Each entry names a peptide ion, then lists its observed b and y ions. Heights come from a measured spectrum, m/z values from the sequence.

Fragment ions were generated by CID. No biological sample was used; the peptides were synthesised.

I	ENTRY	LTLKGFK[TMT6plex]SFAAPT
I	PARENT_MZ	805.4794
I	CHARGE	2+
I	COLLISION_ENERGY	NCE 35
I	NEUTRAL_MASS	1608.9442
Product m/z    abundance      assignment
============================================
456.318        3              b4
509.337        3              b7²⁺
513.340        1              b5
552.853        4              b8²⁺
626.387        12             b9²⁺
660.408        2              b6
661.905        40             b10²⁺
697.424        100            b11²⁺
745.950        4              b12²⁺
950.551        1              y7
1017.666       1              b7
1154.641       4              y9
1322.803       2              b10
1393.840       6              b11
//

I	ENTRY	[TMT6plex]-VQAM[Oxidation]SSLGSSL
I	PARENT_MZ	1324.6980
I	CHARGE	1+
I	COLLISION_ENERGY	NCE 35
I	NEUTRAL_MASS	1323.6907
Product m/z    abundance      assignment
============================================
457.297        40             b2
476.271        1              y5
528.334        58             b3
563.304        1              y6
650.336        2              y7
675.370        34             b4
762.402        24             b5
797.371        1              y8
849.434        57             b6
868.408        4              y9
962.518        88             b7
996.467        8              y10
1019.539       63             b8
1106.571       100            b9
1193.603       69             b10
//

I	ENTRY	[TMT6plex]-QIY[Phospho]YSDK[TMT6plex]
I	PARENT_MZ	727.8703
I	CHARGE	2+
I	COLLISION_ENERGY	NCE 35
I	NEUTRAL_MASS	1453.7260
Product m/z    abundance      assignment
============================================
358.229        32             b1
376.276        90             y1
471.313        16             b2
491.303        8              y2
549.260        1              y6²⁺
578.335        8              y3
714.343        9              b3
741.398        10             y4
877.406        13             b4
964.438        3              b5
984.428        21             y5
1079.465       100            b6
1097.512       42             y6
//

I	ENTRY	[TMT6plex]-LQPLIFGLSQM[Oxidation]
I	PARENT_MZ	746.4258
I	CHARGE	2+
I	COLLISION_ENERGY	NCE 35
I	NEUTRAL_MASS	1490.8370
Product m/z    abundance      assignment
============================================
294.112        6              y2
343.254        7              b1
381.144        28             y3
471.313        31             b2
494.228        4              y4
551.249        30             y5
681.450        35             b4
698.318        94             y6
794.534        100            b5
811.402        13             y7
941.602        54             b6
998.624        15             b7
1021.539       26             y9
1111.708       72             b8
1149.597       9              y10
1198.740       20             b9
1326.798       9              b10
//

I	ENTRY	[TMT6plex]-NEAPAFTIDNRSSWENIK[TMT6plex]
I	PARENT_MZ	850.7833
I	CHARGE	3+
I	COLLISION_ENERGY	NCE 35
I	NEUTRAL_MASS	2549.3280
Product m/z    abundance      assignment
============================================
344.213        5              b1
376.276        10             y1
473.256        16             b2
489.360        3              y2
544.293        15             b3
603.403        10             y3
624.849        2              y8²⁺
641.346        1              b4
681.870        100            y9²⁺
712.383        5              b5
729.881        4              b11²⁺
732.445        5              y4
739.383        4              y10²⁺
773.397        1              b12²⁺
795.925        2              y11²⁺
816.913        2              b13²⁺
859.451        4              b6
909.952        1              b14²⁺
918.525        5              y5
919.984        4              y13²⁺
955.502        2              y14²⁺
960.499        4              b7
974.474        9              b15²⁺
1004.029       28             y15²⁺
1005.557       12             y6
1031.495       11             b16²⁺
1039.547       20             y16²⁺
1073.583       4              b8
1088.037       7              b17²⁺
1092.589       6              y7
1104.068       3              y17²⁺
1188.610       38             b9
1362.733       2              y9
//

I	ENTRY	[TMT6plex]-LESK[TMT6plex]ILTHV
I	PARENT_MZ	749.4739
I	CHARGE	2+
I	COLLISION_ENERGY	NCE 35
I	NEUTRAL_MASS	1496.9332
Product m/z    abundance      assignment
============================================
255.145        7              y2
343.254        8              b1
356.193        6              y3
458.797        5              b4²⁺
469.277        3              y4
472.297        12             b2
515.339        12             b5²⁺
559.329        3              b3
571.881        34             b6²⁺
578.350        3              y8²⁺
582.361        4              y5
622.405        49             b7²⁺
690.934        100            b8²⁺
916.587        7              b4
939.619        2              y6
1026.651       11             y7
1029.671       9              b5
1142.755       16             b6
1155.693       6              y8
1243.803       14             b7
//